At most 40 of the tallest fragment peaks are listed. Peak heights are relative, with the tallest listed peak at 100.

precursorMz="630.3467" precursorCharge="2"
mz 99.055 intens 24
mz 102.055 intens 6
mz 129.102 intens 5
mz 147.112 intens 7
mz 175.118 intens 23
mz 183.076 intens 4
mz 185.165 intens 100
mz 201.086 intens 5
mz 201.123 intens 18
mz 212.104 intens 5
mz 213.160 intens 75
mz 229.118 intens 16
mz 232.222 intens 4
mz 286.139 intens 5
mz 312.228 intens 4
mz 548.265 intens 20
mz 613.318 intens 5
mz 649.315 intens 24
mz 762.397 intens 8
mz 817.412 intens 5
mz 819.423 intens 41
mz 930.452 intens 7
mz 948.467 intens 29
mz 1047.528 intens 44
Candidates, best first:
1. LVVDHDVVAHR (90%)
Mods: none
Theoretical neutral mass: 1258.6782 Da
Precursor mass error: +0.5 ppm
Bonds covered: 3 of 10
Order not fixed by the main ion series: L1-V2, D4-H10
Peak identities: 175.118 -> y1 | 185.165 -> a2 | 213.160 -> b2 | 312.228 -> b3 | 930.452 -> y8-18 | 948.467 -> y8 | 1047.528 -> y9

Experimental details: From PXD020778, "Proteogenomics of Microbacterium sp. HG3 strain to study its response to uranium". This sample is of Microbacterium sp. origin. Sample conditions: strain: HG3. The sample was digested using trypsin. MS/MS acquired on Q Exactive HF.